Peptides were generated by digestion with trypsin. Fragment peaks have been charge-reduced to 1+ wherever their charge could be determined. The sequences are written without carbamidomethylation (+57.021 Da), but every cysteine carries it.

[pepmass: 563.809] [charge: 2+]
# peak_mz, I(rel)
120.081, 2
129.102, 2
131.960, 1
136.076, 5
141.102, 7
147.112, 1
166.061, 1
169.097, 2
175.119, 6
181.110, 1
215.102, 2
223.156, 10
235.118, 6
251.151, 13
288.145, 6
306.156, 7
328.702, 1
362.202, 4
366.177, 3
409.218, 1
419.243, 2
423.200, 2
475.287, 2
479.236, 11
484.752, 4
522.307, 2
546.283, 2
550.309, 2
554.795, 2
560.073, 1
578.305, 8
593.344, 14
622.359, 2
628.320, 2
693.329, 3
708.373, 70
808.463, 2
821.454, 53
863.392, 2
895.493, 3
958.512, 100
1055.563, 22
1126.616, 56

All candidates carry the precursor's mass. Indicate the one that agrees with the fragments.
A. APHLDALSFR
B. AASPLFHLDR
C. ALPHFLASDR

The answer is APHLDALSFR, option A. In terms of matched b and y ions, the counts are 11 for A, 3 for B and 4 for C.

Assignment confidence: 90%
Interpreted peaks: 958.512 = y8 | 708.373 = y6 | 821.454 = y7 | 1055.563 = y9 | 593.344 = y5 | 251.151 = int HL | 223.156 = int HL-CO | 141.102 = a2 | 306.156 = b3 | 235.118 = int PH | 288.145 = b3-H2O | 175.119 = y1 | 366.177 = int HLD | 120.081 = imm F | 169.097 = b2 | 554.795 = precursor-H2O 2+ | 419.243 = b4 | 522.307 = y4 | 409.218 = y3